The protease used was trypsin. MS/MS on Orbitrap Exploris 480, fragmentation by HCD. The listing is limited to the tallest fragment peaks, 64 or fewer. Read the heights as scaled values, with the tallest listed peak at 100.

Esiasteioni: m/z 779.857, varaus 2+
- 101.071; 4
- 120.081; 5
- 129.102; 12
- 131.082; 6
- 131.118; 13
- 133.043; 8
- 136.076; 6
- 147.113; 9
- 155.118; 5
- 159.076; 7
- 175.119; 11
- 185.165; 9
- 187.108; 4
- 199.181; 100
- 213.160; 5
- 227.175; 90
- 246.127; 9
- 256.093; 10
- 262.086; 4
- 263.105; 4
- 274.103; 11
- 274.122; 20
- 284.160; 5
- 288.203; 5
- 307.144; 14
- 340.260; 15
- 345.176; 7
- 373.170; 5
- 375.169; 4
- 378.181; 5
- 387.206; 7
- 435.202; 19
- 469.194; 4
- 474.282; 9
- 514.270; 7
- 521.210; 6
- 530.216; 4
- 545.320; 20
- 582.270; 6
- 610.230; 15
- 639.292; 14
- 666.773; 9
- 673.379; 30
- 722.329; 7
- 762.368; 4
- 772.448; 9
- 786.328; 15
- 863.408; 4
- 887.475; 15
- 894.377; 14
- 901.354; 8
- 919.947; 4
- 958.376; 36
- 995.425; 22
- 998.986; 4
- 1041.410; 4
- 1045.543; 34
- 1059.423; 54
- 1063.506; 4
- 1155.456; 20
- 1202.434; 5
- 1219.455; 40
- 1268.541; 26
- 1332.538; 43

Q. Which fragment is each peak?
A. 147.113: y1, 307.144: y2, 378.181: y3, 435.202: y4, 582.270: y5, 639.292: y6, 786.328: y7, 901.354: y8, 958.376: y9, 1059.423: y10, 530.216: y10++, 1219.455: y11, 610.230: y11++, 1332.538: y12, 666.773: y12++, 227.175: b2, 340.260: b3, 129.102: y1-H2O, 722.329: y7-CH4SO, 894.377: y9-CH4SO, 995.425: y10-CH4SO, 1041.410: y10-H2O, 521.210: y10-H2O++, 1155.456: y11-CH4SO, 1202.434: y11-NH3, 1268.541: y12-CH4SO, 199.181: a2, 131.082: TG-CO internal, 159.076: TG internal, 246.127: LC[Carbamidomethyl]-CO internal, 256.093: TGD-H2O internal, 262.086: C[Carbamidomethyl]T internal, 274.103: TGD internal, 274.122: LC[Carbamidomethyl] internal, 375.169: LC[Carbamidomethyl]T internal, 387.206: ILC[Carbamidomethyl] internal, 120.081: F immonium, 133.043: C(cam) immonium

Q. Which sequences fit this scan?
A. IILC[Carbamidomethyl]TGDM[Oxidation]GFGAC[Carbamidomethyl]K (almost certain)

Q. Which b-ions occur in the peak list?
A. b2 and b3.

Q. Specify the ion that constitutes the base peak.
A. The peak at m/z 199.181 is the ion a2, which here means the first 2 residues (II), charge 1+, minus CO.

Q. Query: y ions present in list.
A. y1, y2, y3, y4, y5, y6, y7, y8, y9, y10, y11 and y12.